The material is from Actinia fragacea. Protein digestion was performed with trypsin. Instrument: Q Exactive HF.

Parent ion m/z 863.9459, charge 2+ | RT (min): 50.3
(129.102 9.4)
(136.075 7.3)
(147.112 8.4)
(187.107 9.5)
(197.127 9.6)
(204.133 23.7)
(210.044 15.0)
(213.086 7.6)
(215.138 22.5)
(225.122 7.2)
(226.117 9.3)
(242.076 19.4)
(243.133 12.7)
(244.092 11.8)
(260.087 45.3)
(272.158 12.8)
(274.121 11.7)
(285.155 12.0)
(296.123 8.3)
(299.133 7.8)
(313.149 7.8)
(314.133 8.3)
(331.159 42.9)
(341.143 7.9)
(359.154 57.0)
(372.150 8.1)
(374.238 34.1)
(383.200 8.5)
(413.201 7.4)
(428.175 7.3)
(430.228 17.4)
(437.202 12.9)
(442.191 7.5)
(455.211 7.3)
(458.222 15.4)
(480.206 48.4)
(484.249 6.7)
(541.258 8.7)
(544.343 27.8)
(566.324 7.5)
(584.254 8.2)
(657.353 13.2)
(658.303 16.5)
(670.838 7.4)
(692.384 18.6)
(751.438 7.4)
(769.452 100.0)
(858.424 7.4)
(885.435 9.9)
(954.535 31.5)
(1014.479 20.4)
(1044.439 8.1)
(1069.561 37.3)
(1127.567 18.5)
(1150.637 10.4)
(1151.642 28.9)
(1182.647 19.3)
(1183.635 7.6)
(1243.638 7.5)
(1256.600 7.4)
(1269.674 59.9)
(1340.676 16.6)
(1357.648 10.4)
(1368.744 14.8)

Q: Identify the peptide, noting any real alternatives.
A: GSDVVSLDGQPQGLGLGK
Match probability: 90%

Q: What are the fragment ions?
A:
m/z 129.102: y1-H2O
m/z 147.112: y1
m/z 187.107: y2-NH3
m/z 204.133: y2
m/z 226.117: QP internal
m/z 242.076: b3-H2O
m/z 260.087: b3
m/z 331.159: a4
m/z 341.143: b4-H2O
m/z 359.154: b4
m/z 374.238: y4
m/z 430.228: a5
m/z 458.222: b5
m/z 544.343: y6
m/z 566.324: PQGLGL internal
m/z 769.452: y8
m/z 954.535: y10
m/z 1069.561: y11
m/z 1182.647: y12
m/z 1269.674: y13
m/z 1368.744: y14

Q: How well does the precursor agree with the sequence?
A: Calculated m/z: 863.9521; error: -7.2 ppm.

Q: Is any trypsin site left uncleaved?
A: No, none.